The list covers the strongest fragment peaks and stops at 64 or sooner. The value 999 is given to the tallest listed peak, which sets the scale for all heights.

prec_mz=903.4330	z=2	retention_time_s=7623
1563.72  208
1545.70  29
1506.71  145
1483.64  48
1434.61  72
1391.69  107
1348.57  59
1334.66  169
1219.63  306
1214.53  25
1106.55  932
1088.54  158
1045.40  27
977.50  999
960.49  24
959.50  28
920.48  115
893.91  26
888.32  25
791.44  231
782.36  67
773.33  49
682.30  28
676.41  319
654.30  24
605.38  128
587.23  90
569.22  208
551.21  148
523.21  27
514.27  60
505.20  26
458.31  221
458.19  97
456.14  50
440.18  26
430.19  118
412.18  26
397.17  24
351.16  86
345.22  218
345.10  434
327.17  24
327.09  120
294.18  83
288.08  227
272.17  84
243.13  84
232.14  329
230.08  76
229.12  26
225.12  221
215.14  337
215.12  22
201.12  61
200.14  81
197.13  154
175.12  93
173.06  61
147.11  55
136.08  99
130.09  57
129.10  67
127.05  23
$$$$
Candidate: ELGN[+0.9840]GDIEGEDAFLLGR
Conf.: almost certain, 99%
Monoisotopic mass: 1804.8479 Da | Precursor mass error: +2.0 ppm | Explained intensity: 78% | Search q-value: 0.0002 | Source protein: Leucine zipper protein 1 (Luzp1, Q8R4U7) | Position in protein: 353-369 | Precursor neutral mass: 1804.851 Da
Ion assignments:
175.12 → y1
232.14 → y2
345.22 → y3
458.31 → y4
605.38 → y5
676.41 → y6
791.44 → y7
920.48 → y8
977.50 → y9
1106.55 → y10
1219.63 → y11
1334.66 → y12
1391.69 → y13
1506.71 → y14
1563.72 → y15
782.36 → y15(2+)
243.13 → b2
587.23 → b6
215.12 → y2-17
1088.54 → y10-18
1545.70 → y15-18
225.12 → b2-18
397.17 → b4-18
569.22 → b6-18
682.30 → b7-18
215.14 → a2
173.06 → GN[+0.9840] internal
201.12 → DI-28 internal
229.12 → DI internal
230.08 → GN[+0.9840]G internal
288.08 → N[+0.9840]GD internal
345.10 → GN[+0.9840]GD internal

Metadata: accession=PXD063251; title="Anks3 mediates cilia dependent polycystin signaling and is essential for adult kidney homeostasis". The sample originates from Mus musculus. The sample: strain: Pkd1 flox/flox; Pax8rtTA; TetOCre; material: primary kidney cell culture; extract: anti-Anks3 immunoprecipitate, 75 kDa gel band. Protein cleavage by trypsin. The data come from Q Exactive Plus.